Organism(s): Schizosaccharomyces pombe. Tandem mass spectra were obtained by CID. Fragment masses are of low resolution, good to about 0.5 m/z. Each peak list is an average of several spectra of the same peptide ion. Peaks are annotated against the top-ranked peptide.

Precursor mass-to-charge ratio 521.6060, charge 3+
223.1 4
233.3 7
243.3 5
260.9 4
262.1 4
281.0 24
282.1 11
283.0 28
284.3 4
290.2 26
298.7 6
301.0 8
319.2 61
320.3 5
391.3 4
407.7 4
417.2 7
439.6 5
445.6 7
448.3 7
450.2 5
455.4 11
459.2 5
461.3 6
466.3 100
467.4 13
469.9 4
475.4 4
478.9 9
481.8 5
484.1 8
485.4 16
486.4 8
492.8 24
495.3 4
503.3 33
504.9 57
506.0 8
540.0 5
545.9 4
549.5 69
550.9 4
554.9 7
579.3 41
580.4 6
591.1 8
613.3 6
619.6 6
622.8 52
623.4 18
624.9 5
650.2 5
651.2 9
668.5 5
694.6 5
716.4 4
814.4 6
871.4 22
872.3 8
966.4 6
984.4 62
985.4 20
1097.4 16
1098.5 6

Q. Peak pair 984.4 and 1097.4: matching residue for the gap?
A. Spacing 113.0 -> leucine or isoleucine (L/I), residue mass 113.1.

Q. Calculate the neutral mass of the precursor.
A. The neutral mass is 1561.796 Da, from (m/z − 1.00728) × 3.

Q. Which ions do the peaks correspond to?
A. 262.1 [y2], 319.2 [y3], 466.3 [y4], 579.3 [y5], 554.9 [y10++], 455.4 [b4], 814.4 [b7], 407.7 [b7++], 871.4 [b8], 984.4 [b9], 492.8 [b9++], 1097.4 [b10], 549.5 [b10++], 622.8 [b11++], 651.2 [b12++], 448.3 [y4-H2O], 290.2 [b3-H2O or y5++], 467.4 [y4 isotope], 580.4 [y5 isotope], 872.3 [b8 isotope], 985.4 [b9 isotope], 1098.5 [b10 isotope]

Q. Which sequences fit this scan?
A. LPPM(+15.99)PFDGILFGSR
Confidence: 0.99
Other contenders: nothing close

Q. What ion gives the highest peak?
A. m/z 466.3 is labelled y4, which refers to the last 4 residues (FGSR), charge 1+.

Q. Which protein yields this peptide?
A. Fatty acid synthase subunit beta (fas1, Q9UUG0), residues 781 to 794.

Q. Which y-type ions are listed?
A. y2, y3, y4, y5 and y10.